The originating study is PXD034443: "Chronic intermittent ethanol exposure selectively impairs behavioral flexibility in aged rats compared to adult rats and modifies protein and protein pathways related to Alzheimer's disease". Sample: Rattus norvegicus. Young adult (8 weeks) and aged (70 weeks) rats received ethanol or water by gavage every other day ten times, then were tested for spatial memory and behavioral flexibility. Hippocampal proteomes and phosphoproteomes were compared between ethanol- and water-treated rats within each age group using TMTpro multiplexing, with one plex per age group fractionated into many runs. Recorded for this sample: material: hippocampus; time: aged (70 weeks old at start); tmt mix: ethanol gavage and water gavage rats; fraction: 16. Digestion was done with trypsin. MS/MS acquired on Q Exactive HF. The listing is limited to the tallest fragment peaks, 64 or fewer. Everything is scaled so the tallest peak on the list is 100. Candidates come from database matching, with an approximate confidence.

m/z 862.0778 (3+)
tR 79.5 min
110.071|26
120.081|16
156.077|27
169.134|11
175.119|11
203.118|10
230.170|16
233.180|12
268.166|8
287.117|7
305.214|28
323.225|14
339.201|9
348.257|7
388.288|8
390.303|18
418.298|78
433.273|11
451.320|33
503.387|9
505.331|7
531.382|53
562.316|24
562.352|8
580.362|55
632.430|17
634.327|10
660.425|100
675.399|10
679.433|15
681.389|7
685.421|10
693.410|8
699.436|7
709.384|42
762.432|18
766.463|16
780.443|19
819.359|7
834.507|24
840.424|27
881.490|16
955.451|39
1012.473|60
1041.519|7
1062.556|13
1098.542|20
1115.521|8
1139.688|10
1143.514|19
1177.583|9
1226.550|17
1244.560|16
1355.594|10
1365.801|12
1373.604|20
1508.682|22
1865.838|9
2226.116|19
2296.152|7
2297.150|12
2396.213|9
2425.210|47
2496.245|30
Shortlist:
1. (tmtpro)-QEFMDGMTELGC(cam)DSVEK(tmtpro) [0.99]
Elemental formula: C96[13C]14H176N22[15N]4O38S3
Calculated mass: 2583.2152 Da
Mass error: -1.4 ppm
Intensity explained: 40%
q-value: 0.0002
Stretches of unproven order: none
What each peak is:
110.071|26 = none
120.081|16 = immonium F
156.077|27 = none
169.134|11 = none
175.119|11 = none
203.118|10 = none
230.170|16 = none
233.180|12 = none
268.166|8 = none
287.117|7 = none
305.214|28 = cleaved tag
323.225|14 = none
339.201|9 = none
348.257|7 = none
388.288|8 = none
390.303|18 = none
418.298|78 = none
433.273|11 = b1
451.320|33 = y1
503.387|9 = none
505.331|7 = none
531.382|53 = none
562.316|24 = b2
562.352|8 = y2-H2O
580.362|55 = y2
632.430|17 = none
634.327|10 = none
660.425|100 = none
675.399|10 = none
679.433|15 = y3
681.389|7 = a3
685.421|10 = none
693.410|8 = none
699.436|7 = none
709.384|42 = b3
762.432|18 = none
766.463|16 = y4
780.443|19 = none
819.359|7 = none
834.507|24 = none
840.424|27 = b4
881.490|16 = y5
955.451|39 = b5
1012.473|60 = b6
1041.519|7 = y6
1062.556|13 = none
1098.542|20 = y7
1115.521|8 = a7
1139.688|10 = none
1143.514|19 = b7
1177.583|9 = none
1226.550|17 = b8-H2O
1244.560|16 = b8
1355.594|10 = b9-H2O
1365.801|12 = none
1373.604|20 = b9
1508.682|22 = none
1865.838|9 = none
2226.116|19 = none
2296.152|7 = none
2297.150|12 = none
2396.213|9 = none
2425.210|47 = none
2496.245|30 = none